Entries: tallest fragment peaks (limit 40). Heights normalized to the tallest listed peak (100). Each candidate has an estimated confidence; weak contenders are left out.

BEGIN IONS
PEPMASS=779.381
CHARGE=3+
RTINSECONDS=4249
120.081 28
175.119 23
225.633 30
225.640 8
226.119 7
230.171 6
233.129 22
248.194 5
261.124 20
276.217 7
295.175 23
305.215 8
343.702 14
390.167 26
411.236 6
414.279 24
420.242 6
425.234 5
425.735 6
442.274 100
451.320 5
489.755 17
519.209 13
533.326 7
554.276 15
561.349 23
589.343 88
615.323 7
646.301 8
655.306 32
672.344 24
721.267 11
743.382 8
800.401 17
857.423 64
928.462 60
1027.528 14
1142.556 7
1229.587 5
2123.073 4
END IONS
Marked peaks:
b1: 442.274
b2: 589.343
y9: 857.423
y10: 928.462
b8^2+: 655.306
imm(F): 120.081
internal PYE: 390.167
a1: 414.279
y6: 672.344
b2^2+: 295.175
a2: 561.349
y1: 175.119
internal PY-28: 233.129
internal PY: 261.124
y8: 800.401
b5^2+: 489.755
b6^2+: 554.276
y11: 1027.528
b3^2+: 343.702
internal PYEE: 519.209
internal PYEESD: 721.267
tag ion: 305.215
b8-18^2+: 646.301
y7: 743.382
y12: 1142.556
y5: 615.323
internal PQ: 226.119
y13: 1229.587
b4^2+: 425.234
Ranking:
#1 [TMTpro]-HFPYEESDVAGGAGPQSQR - confident
Modifications: a TMTpro tag on the N-terminus
Formula: C95[13C]7H151N27[15N]2O34
Theoretical neutral mass: 2335.1154 Da
Bonds covered: 15 of 18
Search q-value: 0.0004
Protein match: SET binding factor 2 (Sbf2, A0A8I6A009)
Protein's organism: Rattus norvegicus
Precursor neutral mass: 2335.121 Da

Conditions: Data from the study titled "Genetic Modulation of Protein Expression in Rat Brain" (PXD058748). Sample from Rattus norvegicus. Sample details: material: whole brain. Proteolysis was carried out with trypsin. For these measurements the instrument was Orbitrap Fusion and fragmentation was done by HCD.